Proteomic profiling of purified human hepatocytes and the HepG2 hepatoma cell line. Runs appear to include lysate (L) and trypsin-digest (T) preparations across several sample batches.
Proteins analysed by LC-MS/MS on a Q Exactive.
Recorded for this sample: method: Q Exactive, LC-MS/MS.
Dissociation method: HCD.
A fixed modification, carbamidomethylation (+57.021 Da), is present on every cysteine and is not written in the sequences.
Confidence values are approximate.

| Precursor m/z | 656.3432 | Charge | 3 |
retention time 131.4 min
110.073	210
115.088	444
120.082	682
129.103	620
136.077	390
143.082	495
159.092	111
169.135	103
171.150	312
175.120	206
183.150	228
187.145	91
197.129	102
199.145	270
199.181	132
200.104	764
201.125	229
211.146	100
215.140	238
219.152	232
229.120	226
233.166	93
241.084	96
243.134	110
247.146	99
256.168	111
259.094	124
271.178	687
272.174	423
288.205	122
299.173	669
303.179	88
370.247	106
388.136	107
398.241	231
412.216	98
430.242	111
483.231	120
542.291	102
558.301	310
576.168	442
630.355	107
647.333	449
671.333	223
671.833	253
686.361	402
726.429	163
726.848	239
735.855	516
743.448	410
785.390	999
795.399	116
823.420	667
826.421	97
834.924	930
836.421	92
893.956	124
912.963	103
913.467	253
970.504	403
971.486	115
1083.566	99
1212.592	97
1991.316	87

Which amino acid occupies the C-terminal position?
Arginine, symbol R.

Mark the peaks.
175.120 = y1, 272.174 = y2, 430.242 = y4, 558.301 = y5, 686.361 = y6, 823.420 = y7, 412.216 = y7++, 1083.566 = y9, 542.291 = y9++, 671.333 = y11++, 735.855 = y12++, 785.390 = y13++, 834.924 = y14++, 912.963 = y16++, 143.082 = b2, 200.104 = b3, 299.173 = b4, 398.241 = b5, 726.848 = y12-H2O++, 115.088 = a2, 271.178 = a4, 370.247 = a5, 171.150 = int(VV-CO), 199.145 = int(VV), 201.125 = int(VE-CO), 215.140 = int(EL-CO), 229.120 = int(VE), 241.084 = int(EE-H2O), 243.134 = int(EL), 256.168 = int(GVV), 259.094 = int(EE), 388.136 = int(EEE), 110.073 = immonium H, 120.082 = immonium F, 671.833 = y11++ isotope

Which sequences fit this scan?
#1 AAGVVVEEELFHQQGTPR (secure, 99%)

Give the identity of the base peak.
m/z 785.390 is assigned as y13++, that is, the last 13 residues (VEEELFHQQGTPR), charge 2+.